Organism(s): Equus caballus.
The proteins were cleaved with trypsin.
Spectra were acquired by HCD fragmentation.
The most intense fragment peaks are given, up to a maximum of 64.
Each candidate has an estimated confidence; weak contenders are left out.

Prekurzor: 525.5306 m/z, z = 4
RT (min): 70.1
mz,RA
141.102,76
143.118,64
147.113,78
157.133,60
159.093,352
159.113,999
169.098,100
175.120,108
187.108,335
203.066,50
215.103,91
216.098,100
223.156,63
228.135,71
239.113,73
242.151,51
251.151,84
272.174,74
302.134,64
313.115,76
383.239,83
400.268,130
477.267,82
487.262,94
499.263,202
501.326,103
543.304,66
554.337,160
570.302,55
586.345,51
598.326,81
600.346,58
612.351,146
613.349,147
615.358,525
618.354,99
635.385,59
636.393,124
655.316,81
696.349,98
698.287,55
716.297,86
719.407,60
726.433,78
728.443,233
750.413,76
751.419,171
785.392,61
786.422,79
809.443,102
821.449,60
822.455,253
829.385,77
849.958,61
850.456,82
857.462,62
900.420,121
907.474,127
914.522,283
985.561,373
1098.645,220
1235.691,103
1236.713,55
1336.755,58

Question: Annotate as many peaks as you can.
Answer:
147.113 y1
400.268 y3
615.358 y5
728.443 y6
914.522 y7
985.561 y8
1098.645 y9
1235.691 y10
618.354 y10²⁺
1336.755 y11
849.958 y14²⁺
907.474 y15²⁺
187.108 b2
383.239 y3-NH3
598.326 y5-NH3
169.098 b2-H2O
159.113 a2
203.066 int. DS
215.103 int. VD
216.098 int. SQ
223.156 int. HL-CO
228.135 int. IN
239.113 int. TH
251.151 int. HL
302.134 int. SVD
159.093 imm W
850.456 y14²⁺+i

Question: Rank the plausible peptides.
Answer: VSVDSQFTHLAWINTPRK [very strong, 99%]

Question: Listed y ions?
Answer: y1, y3, y5, y6, y7, y8, y9, y10, y11, y14 and y15.

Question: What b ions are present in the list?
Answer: b2.